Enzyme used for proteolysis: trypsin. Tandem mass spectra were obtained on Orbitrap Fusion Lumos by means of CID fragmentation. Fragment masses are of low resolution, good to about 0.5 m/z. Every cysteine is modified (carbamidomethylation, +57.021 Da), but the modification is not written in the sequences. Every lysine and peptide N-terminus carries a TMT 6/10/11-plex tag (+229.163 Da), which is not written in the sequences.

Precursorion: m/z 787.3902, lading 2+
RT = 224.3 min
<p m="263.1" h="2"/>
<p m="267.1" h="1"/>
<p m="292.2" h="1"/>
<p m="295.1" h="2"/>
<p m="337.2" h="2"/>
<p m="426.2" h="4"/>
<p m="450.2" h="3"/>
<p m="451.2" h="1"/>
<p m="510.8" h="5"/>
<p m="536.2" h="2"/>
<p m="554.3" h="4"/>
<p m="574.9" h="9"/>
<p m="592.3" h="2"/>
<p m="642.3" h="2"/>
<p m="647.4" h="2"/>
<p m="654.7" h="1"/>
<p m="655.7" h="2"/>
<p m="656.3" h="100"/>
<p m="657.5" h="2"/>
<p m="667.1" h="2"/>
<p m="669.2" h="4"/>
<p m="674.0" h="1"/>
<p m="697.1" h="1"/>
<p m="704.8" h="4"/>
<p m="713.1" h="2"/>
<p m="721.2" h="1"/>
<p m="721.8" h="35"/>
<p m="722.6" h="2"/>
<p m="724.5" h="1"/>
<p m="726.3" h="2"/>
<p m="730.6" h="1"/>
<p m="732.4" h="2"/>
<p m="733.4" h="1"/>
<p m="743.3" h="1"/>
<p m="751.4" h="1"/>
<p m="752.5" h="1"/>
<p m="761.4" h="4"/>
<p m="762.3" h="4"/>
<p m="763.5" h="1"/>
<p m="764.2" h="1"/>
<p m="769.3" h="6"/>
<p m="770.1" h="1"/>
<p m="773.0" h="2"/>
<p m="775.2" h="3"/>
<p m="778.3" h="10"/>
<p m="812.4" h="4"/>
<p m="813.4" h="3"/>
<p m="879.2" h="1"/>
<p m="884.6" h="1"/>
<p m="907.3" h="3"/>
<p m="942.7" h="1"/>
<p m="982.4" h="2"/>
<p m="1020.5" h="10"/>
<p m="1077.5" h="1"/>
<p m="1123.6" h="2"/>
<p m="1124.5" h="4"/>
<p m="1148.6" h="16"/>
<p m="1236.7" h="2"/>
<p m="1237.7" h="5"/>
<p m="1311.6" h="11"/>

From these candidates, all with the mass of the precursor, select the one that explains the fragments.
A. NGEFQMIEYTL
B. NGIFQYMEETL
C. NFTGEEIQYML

Option C. Matched ions (b and y): 1 for A, 0 for B and 11 for C.

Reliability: confident
Assignments: b8 (1148.6), b9 (1311.6), b7 (1020.5), y4 (554.3), b5-NH3 (761.4), y3 (426.2)